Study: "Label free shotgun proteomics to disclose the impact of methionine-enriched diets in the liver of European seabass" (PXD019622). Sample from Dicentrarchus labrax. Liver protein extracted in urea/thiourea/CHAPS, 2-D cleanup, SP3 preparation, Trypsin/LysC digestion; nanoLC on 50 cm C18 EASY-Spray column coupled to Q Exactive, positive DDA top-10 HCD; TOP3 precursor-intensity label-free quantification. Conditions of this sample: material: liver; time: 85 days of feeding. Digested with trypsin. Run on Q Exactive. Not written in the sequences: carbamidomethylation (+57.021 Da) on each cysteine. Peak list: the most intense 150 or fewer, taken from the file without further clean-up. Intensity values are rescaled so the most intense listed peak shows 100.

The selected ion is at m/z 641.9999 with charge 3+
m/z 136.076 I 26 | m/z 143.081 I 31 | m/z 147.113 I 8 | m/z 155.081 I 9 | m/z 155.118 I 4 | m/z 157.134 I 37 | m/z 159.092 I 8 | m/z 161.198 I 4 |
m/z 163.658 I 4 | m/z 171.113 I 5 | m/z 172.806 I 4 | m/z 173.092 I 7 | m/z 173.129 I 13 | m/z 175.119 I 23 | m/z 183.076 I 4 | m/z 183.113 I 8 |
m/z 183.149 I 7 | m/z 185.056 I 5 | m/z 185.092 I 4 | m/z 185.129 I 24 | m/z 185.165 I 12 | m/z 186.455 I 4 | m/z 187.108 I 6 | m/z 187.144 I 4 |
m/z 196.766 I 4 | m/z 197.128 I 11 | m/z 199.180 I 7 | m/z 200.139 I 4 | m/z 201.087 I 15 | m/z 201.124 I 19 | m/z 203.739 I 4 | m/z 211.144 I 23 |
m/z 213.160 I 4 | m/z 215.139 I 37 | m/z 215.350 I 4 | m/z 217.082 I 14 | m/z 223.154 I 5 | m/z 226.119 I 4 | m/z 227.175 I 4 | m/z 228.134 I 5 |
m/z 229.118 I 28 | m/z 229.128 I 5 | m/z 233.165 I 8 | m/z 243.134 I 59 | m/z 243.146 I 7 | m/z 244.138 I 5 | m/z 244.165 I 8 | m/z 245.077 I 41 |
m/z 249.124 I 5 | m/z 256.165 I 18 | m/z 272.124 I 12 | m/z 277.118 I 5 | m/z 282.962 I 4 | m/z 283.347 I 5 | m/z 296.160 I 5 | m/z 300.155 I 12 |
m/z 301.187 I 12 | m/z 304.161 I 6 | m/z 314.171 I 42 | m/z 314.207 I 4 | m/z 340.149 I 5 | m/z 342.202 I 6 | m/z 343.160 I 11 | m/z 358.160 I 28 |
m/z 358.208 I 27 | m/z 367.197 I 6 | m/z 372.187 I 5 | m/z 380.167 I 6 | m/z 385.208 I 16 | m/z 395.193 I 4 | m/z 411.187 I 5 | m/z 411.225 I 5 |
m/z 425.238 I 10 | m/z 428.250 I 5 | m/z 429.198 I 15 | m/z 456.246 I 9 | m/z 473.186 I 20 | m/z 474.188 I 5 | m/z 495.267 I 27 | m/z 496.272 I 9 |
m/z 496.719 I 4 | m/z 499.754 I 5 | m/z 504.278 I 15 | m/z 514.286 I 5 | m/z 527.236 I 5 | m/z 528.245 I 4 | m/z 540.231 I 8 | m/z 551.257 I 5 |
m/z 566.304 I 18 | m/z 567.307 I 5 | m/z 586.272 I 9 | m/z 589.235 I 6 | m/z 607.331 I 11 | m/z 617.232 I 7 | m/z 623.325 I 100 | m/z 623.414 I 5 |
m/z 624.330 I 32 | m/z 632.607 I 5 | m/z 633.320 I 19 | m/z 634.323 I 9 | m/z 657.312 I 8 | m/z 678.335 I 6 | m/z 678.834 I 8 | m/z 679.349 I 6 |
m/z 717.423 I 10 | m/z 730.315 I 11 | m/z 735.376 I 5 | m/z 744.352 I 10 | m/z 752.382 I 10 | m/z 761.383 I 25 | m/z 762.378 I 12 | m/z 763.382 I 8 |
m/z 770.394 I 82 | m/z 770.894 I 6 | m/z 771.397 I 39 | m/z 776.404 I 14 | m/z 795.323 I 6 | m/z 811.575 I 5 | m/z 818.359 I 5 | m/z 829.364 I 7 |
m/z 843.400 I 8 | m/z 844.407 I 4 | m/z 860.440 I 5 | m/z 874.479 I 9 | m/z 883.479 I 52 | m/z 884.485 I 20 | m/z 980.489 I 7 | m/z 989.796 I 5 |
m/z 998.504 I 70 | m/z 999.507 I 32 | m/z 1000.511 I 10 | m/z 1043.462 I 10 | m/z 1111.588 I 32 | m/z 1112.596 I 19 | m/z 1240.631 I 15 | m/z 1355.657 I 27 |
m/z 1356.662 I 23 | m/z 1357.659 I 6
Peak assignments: 623.325 y(7)+; 770.394 y(8)+; 998.504 y(10)+; 883.479 y(9)+; 314.171 int(ALE); 771.397 y(8)+ isotope; 624.330 y(7)+ isotope; 999.507 y(10)+ isotope; 1111.588 y(11)+; 143.081 b(2)+; 358.160 int(IDE); 1355.657 y(13)+; 495.267 y(5)+; 358.208 y(4)+; 761.383 y(15)-H2O++; 1356.662 y(13)+ isotope; 473.186 int(DELD); 884.485 y(9)+ isotope; 1112.596 y(11)+ isotope; 256.165 b(3)+; 566.304 y(6)+; 385.208 b(4)+; 429.198 int(EAID); 1240.631 y(12)+; 301.187 y(3)+; 300.155 int(AID); 1000.511 y(10)+ 2nd isotope; 496.272 y(5)+ isotope; 456.246 b(5)+; 244.165 y(2)+; 678.834 y(13)++ isotope; 147.113 y(1)+; 980.489 y(10)-H2O+; 1357.659 y(13)+ 2nd isotope; 367.197 b(4)-H2O+; 678.335 y(13)++; 342.202 int(LDL); 474.188 int(DELD) isotope; 296.160 int(ALE-H2O); 340.149 int(IDE-H2O); 428.250 a(5)+; 499.754 y(10)++; 567.307 y(6)+ isotope
Matches: {"AALEAIDELDLFGAHGGPK": "99%"}
Mods: none | Monoisotopic mass: 1922.9738 Da | Precursor mass error: +2.1 ppm | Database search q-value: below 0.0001 | Precursor neutral mass: 1922.978 Da | Order not shown by the fragments: none